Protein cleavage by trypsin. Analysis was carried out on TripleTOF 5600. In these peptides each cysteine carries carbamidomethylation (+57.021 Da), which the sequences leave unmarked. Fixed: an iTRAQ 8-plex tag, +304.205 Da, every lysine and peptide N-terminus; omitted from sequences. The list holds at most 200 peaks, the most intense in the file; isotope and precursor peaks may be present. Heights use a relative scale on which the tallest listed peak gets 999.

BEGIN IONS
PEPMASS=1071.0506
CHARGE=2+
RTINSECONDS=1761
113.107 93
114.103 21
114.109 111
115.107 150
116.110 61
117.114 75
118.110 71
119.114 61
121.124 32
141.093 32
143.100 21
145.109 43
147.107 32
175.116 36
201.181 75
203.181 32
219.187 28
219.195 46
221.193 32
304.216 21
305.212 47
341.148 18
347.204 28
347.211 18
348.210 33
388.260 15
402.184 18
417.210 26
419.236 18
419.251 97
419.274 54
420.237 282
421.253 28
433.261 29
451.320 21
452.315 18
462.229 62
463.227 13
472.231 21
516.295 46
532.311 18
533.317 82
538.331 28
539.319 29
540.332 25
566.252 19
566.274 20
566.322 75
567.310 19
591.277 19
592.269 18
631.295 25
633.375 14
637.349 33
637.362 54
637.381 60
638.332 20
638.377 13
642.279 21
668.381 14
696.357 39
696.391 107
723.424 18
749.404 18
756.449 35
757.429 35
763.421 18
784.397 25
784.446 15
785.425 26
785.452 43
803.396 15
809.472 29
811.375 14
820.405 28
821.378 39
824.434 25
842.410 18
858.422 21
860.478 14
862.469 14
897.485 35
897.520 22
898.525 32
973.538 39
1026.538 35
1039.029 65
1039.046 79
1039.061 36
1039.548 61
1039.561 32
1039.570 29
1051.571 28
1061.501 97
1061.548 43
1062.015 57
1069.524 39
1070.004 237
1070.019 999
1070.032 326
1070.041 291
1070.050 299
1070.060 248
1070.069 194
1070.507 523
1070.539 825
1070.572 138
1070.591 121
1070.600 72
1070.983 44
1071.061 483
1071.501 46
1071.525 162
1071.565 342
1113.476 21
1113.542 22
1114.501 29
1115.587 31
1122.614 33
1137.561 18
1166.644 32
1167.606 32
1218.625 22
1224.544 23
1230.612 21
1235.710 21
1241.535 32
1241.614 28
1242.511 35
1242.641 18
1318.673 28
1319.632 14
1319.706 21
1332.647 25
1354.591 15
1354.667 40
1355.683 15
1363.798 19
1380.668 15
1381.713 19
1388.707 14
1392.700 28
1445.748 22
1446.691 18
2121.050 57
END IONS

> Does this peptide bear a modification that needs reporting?
Yep: oxidation on M10.

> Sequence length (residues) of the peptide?
16 residues.

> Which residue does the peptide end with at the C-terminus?
Arginine, symbol R.

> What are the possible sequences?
{"DLYINQAIQM(ox)DVAGNR": "99%"}

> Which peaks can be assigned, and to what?
1071.061 -> prec^2+, 1071.565 -> prec^2+ iso1, 420.237 -> b1, 115.107 -> reporter ion, 114.109 -> reporter ion, 696.391 -> b3, 113.107 -> reporter ion, 533.317 -> b2, 117.114 -> reporter ion, 118.110 -> reporter ion, 119.114 -> reporter ion, 116.110 -> reporter ion, 305.212 -> intact tag, 516.295 -> y5, 1039.061 -> prec-64^2+, 175.116 -> y1, 1026.538 -> y10-64, 1122.614 -> b7, 1039.561 -> prec-64^2+ iso1, 809.472 -> b4, 1039.570 -> prec-64^2+ iso1, 1051.571 -> b6, 1332.647 -> y12, 1445.748 -> y13, 114.103 -> reporter ion, 1235.710 -> b8, 842.410 -> y8-64, 668.381 -> a3